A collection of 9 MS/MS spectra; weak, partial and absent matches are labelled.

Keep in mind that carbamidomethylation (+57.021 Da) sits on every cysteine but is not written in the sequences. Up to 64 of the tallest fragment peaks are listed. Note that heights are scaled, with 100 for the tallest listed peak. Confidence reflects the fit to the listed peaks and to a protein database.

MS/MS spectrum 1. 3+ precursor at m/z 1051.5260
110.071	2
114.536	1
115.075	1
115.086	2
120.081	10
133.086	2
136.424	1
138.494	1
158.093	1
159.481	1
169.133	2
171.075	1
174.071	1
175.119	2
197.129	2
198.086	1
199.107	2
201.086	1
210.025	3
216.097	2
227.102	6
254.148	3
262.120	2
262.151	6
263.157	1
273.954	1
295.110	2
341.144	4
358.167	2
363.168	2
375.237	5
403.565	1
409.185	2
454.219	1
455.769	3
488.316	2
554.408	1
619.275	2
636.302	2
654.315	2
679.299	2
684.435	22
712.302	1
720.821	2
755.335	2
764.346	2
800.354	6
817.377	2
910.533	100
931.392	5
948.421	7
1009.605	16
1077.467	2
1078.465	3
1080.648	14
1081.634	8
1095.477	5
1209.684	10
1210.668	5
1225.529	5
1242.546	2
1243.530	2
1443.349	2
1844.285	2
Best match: QSTHSIYMFFN[Deamidated]TSELREAVPEPVLLSR
Confidence in the match: 0.70
Alternative assignments: QSTHSIYMFFNTSELR[Deamidated]EAVPEPVLLSR (prob. 0.25)
Localization is not certain.
Protein: Transforming growth factor beta-1 proprotein (TGFB1, P01137)
Fragment annotation, assuming the first:
ion	m/z
imm. H	110.071
imm. F	120.081
y1-NH3	158.093
internal-VP-CO	169.133
y1	175.119
internal-VP	197.129
b2-H2O	198.086
internal-PE-CO	199.107
internal-EA	201.086
b2	216.097
internal-PE	227.102
b5-H2O^2	262.120
y2	262.151
internal-YM	295.110
y3	375.237
y8^2	455.769
y4	488.316
b6-H2O	636.302
b6	654.315
b11^2	679.299
y6	684.435
b12-H2O^2	720.821
b13-H2O^2	764.346
b7-NH3	800.354
b7	817.377
y8	910.533
b8-NH3	931.392
b8	948.421
y9	1009.605
b9-H2O	1077.467
b9-NH3	1078.465
y10	1080.648
b9	1095.477
y11	1209.684
b10-NH3	1225.529
b10	1242.546

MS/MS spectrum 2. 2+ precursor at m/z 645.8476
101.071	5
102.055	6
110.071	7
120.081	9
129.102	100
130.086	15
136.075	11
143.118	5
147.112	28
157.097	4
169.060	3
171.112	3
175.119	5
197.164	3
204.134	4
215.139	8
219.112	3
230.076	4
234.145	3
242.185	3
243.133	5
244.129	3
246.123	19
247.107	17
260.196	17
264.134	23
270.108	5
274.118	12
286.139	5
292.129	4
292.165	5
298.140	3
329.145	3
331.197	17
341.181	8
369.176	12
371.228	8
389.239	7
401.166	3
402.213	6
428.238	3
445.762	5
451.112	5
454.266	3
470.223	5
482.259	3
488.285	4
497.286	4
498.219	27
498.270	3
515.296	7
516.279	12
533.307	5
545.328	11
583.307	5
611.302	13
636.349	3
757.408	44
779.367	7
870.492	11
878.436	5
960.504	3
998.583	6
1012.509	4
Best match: QYKLPDGVEIK at M+1
Confidence in the match: 0.90
Share of listed intensity explained: 68%
Cleavages seen: 7 of 10
Protein: Heat shock protein beta-3 (HSPB3, Q12988)
Fragment annotation:
ion	m/z
a1	101.071
imm. E	102.055
y1-H2O	129.102
y1-NH3	130.086
imm. Y	136.075
y1	147.112
y2-H2O	242.185
y2	260.196
a2	264.134
internal-PDG	270.108
b2-H2O	274.118
internal-GVE	286.139
b2	292.129
internal-PDGV	369.176
y3-H2O	371.228
y3	389.239
internal-DGVE	401.166
b3-H2O	402.213
internal-KLPD	454.266
internal-PDGVE	498.219
b4-H2O	515.296
b4-NH3	516.279
b4	533.307
y5	545.328
internal-PDGVEI	611.302
parent-H2O^2	636.349
y7	757.408
y8	870.492
y9	998.583
b9-H2O	1012.509

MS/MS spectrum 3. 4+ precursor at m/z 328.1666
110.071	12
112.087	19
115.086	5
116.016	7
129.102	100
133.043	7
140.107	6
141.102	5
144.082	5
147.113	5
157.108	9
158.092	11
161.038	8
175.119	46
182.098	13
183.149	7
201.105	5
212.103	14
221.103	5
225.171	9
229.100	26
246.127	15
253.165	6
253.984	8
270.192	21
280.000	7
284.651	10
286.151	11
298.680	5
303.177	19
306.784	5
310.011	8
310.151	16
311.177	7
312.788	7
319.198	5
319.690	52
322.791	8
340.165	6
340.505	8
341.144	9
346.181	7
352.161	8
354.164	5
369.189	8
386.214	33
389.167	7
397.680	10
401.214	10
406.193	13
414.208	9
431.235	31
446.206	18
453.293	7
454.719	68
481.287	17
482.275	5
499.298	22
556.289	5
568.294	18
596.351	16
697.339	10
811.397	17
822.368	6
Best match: CIKPNEHQQR
Confidence in the match: 0.99
Share of listed intensity explained: 39%
Cleavages seen: 8 of 9
Protein: Unconventional myosin-Ia (MYO1A, Q9UBC5)
Fragment annotation:
ion	m/z
imm. H	110.071
imm. R-NH3	112.087
a1	133.043
y1-H2O	157.108
y1-NH3	158.092
y1	175.119
a2	246.127
y4^2	284.651
y2-NH3	286.151
y2	303.177
y5-H2O^2	340.165
internal-PNE	341.144
y8^3	346.181
y6-NH3^2	397.680
y6^2	406.193
y3-NH3	414.208
y3	431.235
y7-NH3^2	446.206
y7^2	454.719
y4	568.294
y5	697.339

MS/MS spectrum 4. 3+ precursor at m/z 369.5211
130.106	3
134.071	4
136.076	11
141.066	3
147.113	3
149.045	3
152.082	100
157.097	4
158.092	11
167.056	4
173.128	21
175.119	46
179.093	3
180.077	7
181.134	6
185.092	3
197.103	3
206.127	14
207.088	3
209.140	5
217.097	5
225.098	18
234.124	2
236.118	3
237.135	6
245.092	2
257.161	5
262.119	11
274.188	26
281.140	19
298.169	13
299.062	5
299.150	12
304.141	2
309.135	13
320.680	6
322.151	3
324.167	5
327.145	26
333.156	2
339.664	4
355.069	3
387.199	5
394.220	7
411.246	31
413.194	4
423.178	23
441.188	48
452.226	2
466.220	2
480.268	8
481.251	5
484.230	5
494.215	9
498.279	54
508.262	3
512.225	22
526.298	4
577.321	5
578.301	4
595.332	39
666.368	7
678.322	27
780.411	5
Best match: [Acetyl]-HFNAPSHVR
Confidence in the match: 0.99
Share of listed intensity explained: 80%
Cleavages seen: 8 of 8
Protein: Ribosomal protein uL24-like (RPL26L1, Q9UNX3)
Fragment annotation:
ion	m/z
a1	152.082
internal-PS-CO	157.097
y1-NH3	158.092
y1	175.119
b1	180.077
internal-PS	185.092
internal-SH-CO	197.103
y3^2	206.127
internal-SH-H2O	207.088
internal-HV-CO	209.140
internal-SH	225.098
internal-FN-CO	234.124
internal-HV	237.135
y2-NH3	257.161
internal-FN	262.119
y2	274.188
y5^2	298.169
a2	299.150
internal-PSH-H2O	304.141
b2-H2O	309.135
internal-PSH	322.151
internal-SHV	324.167
b2	327.145
internal-FNA	333.156
y3-NH3	394.220
y3	411.246
a3	413.194
b3-H2O	423.178
b3	441.188
y4-H2O	480.268
y4-NH3	481.251
a4	484.230
b4-H2O	494.215
y4	498.279
b4	512.225
y5-H2O	577.321
y5-NH3	578.301
y5	595.332
y6	666.368
y7	780.411

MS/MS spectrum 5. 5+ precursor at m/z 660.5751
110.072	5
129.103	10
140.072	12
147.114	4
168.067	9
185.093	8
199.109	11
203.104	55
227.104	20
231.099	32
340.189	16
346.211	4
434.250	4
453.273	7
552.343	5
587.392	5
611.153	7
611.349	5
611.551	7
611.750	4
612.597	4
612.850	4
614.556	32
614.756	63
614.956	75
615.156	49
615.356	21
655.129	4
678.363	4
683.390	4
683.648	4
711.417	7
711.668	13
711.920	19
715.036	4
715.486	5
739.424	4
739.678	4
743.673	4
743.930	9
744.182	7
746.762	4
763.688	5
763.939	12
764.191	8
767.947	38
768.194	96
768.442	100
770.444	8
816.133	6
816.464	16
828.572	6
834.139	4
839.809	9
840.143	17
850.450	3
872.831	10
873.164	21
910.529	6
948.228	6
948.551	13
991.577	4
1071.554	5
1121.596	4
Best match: TEPELLVAHAYTRYLGDLSGGQVLKKIAQK
Confidence in the match: 0.90
Share of listed intensity explained: 47%
Cleavages seen: 14 of 29
Protein: Heme oxygenase 1 (HMOX1, P09601)
Fragment annotation:
ion	m/z
imm. H	110.072
y1-H2O	129.103
y1	147.114
a2	203.104
b2	231.099
y3	346.211
y16^3	552.343
y5	587.392
y28^5	614.556
y28^5 M+1	614.756
y28^5 M+2	614.956
y28^5 M+3	615.156
y6	715.486
y20^3	746.762
y21^3	770.444
y22^3	816.133
y22^3 M+1	816.464
y7	828.572
y23^3	839.809
y23^3 M+1	840.143
y24^3	872.831
y24^3 M+1	873.164
y25^3	910.529
y26^3	948.228

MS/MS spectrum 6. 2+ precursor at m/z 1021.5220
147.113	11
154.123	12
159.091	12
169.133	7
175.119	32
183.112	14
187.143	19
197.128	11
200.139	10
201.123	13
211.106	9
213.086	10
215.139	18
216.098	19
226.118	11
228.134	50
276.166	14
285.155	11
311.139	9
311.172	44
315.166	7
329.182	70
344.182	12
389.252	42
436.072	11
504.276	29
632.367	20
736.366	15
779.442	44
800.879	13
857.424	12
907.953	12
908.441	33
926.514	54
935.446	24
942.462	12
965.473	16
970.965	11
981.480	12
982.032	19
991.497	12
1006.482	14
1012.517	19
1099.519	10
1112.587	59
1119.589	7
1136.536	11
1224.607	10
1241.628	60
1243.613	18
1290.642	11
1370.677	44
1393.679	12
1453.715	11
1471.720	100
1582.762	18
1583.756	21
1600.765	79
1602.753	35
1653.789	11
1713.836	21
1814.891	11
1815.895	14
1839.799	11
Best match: LNTLETEEWFFKDITR
Confidence in the match: 0.90
Share of listed intensity explained: 73%
Cleavages seen: 14 of 15
Protein: Tyrosine-protein kinase Lyn (LYN, P07948)
Fragment annotation:
ion	m/z
imm. W	159.091
y1	175.119
internal-TL-CO	187.143
internal-TL-H2O	197.128
a2	200.139
b2-NH3	211.106
internal-TL	215.139
internal-NT	216.098
b2	228.134
y2	276.166
b3-H2O	311.172
b3	329.182
internal-TLE	344.182
y3	389.252
y4	504.276
y5	632.367
y11^2	736.366
y6	779.442
y12^2	800.879
y13^2	857.424
y14^2	907.953
y7	926.514
parent-H2O^2	1012.517
y8	1112.587
y9-NH3	1224.607
y9	1241.628
y10	1370.677
y11-H2O	1453.715
y11	1471.720
y12-H2O	1582.762
y12-NH3	1583.756
y12	1600.765
b13	1653.789
y13	1713.836
y14	1814.891
y14 M+1	1815.895

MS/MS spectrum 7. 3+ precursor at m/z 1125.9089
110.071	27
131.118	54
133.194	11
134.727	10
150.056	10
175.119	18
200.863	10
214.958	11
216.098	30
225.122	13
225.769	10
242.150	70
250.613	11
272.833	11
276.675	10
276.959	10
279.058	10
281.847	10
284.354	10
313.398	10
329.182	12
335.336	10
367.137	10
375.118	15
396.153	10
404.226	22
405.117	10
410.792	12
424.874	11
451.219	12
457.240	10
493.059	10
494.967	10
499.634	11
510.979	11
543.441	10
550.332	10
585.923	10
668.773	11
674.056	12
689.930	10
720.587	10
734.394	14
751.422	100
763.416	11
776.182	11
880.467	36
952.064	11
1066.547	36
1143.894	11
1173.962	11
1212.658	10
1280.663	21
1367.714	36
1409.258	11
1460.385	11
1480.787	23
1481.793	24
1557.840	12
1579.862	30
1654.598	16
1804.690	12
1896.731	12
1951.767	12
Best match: LQSQM[Oxidation]SGQQLVEQSHVVLSTLWEPHITQR
Confidence in the match: 0.90
Share of listed intensity explained: 49%
Cleavages seen: 12 of 28
Protein: Bifunctional coenzyme A synthase (COASY, Q13057)
Fragment annotation:
ion	m/z
imm. H	110.071
y1	175.119
internal-QS	216.098
b2-NH3	225.122
b2	242.150
b3	329.182
y3	404.226
b4	457.240
y6-NH3	734.394
y6	751.422
y7	880.467
y8	1066.547
y10	1280.663
y11	1367.714
y12	1480.787
y12 M+1	1481.793
y13	1579.862

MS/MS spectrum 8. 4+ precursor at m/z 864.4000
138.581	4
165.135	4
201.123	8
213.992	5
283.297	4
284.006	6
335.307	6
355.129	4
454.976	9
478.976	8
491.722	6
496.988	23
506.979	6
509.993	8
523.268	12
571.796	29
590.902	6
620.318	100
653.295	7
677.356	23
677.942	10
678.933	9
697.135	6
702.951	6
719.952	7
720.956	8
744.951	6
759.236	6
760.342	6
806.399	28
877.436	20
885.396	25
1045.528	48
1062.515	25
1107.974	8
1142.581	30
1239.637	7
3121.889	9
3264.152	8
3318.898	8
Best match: EVAENQQNQSSDPEEEKGSQPPPAAESQSSLR at M+1
Confidence in the match: 0.60
Fragment annotation:
ion	m/z
a2	201.123
y10^2	523.268
y11^2	571.796
y12^2	620.318
b6-H2O	653.295
y6	677.356
y7	806.399
y8	877.436
y10	1045.528
y20^2	1062.515
b20^2	1107.974
y11	1142.581
y12	1239.637

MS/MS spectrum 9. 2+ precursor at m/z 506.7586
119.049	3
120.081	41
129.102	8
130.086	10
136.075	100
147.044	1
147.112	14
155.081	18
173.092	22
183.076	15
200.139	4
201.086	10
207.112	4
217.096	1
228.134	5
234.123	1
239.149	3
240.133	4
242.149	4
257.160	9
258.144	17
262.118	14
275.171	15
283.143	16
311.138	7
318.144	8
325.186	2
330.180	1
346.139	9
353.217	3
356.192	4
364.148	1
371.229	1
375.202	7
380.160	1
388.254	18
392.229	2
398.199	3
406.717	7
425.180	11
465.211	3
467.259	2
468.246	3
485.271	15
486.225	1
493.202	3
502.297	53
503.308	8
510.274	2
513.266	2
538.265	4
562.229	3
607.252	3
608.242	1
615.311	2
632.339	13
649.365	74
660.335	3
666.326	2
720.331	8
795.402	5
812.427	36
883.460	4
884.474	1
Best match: EAYFNLQK
Confidence in the match: 0.99
Share of listed intensity explained: 87%
Cleavages seen: 7 of 7
Protein: Tetratricopeptide repeat protein 23-like (TTC23L, Q6PF05)
Fragment annotation:
ion	m/z
imm. F	120.081
y1-H2O	129.102
y1-NH3	130.086
imm. Y	136.075
y1	147.112
a2	173.092
b2-H2O	183.076
internal-NL-CO	200.139
b2	201.086
internal-NL	228.134
internal-FN-CO	234.123
internal-LQ	242.149
y2-H2O	257.160
y2-NH3	258.144
internal-FN	262.118
y2	275.171
internal-YF-CO	283.143
internal-YF	311.138
y5^2	325.186
b3-H2O	346.139
internal-NLQ	356.192
b3	364.148
y3-NH3	371.229
internal-FNL	375.202
y3	388.254
y6^2	406.717
internal-YFN	425.180
y4-NH3	485.271
b4-H2O	493.202
y4	502.297
internal-YFNL	538.265
b5-H2O	607.252
y5-NH3	632.339
y5	649.365
b6-H2O	720.331
y6-NH3	795.402
y6	812.427
y7	883.460

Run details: The sample material stems from Homo sapiens. Digestion: trypsin. Fragmentation used: HCD.